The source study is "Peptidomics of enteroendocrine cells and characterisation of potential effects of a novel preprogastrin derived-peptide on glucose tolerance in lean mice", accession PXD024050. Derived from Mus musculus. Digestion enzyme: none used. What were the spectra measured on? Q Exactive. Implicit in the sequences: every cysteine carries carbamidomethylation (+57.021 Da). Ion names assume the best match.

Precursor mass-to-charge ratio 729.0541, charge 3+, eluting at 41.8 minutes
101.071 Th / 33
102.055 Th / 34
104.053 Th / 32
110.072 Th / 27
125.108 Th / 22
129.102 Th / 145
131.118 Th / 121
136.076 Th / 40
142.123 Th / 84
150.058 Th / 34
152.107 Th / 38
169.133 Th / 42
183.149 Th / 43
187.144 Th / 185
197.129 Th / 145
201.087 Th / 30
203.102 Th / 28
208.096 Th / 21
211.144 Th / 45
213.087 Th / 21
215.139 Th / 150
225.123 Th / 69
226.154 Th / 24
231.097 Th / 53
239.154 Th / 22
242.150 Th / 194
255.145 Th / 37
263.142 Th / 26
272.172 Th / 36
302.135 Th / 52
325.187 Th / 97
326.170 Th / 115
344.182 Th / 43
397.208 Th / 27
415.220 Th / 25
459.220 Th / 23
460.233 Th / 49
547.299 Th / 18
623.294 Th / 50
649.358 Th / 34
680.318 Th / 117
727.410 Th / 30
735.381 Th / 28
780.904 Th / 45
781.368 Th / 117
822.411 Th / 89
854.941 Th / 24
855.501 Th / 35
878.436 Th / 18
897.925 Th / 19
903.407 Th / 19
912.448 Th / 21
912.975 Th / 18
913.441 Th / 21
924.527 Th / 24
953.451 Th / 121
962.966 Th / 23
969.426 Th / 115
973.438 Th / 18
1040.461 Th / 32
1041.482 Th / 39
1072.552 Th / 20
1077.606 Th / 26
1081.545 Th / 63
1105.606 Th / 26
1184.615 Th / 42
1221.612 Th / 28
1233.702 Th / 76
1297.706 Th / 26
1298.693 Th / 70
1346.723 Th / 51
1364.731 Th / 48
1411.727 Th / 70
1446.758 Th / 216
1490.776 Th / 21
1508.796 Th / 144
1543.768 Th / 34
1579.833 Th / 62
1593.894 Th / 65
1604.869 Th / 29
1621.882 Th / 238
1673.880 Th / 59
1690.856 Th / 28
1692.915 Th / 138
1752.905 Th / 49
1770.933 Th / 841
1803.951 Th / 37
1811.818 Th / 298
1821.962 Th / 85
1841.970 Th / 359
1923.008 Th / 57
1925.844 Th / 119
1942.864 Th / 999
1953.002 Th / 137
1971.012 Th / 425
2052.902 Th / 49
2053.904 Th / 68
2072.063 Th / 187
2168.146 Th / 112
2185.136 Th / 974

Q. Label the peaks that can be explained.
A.
ion	m/z
y1	150.058
y2	263.142
y5	623.294
y10	1221.612
y12	1446.758
y13++	780.904
y14	1673.880
y15	1770.933
y16	1841.970
y17	1971.012
y18	2072.063
b2	215.139
b3	344.182
b4	415.220
b17	1923.008
y13-NH3	1543.768
y16-NH3++	912.975
y17-H2O	1953.002
b2-H2O	197.129
b3-H2O	326.170
b4-H2O	397.208
a2	187.144
prec	2185.136
internal TEA	302.135
internal PLN	325.187
imm(Q)	101.071
imm(E)	102.055
imm(M)	104.053

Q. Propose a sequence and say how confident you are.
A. LTEAPLNPKANREKMTQIM
ID confidence: 99%
Close rivals: nothing close

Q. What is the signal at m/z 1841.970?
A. The peak at m/z 1841.970 is y16: the last 16 residues (APLNPKANREKMTQIM), charge 1+.

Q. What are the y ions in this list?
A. y1, y2, y5, y10, y12, y13, y14, y15, y16, y17 and y18.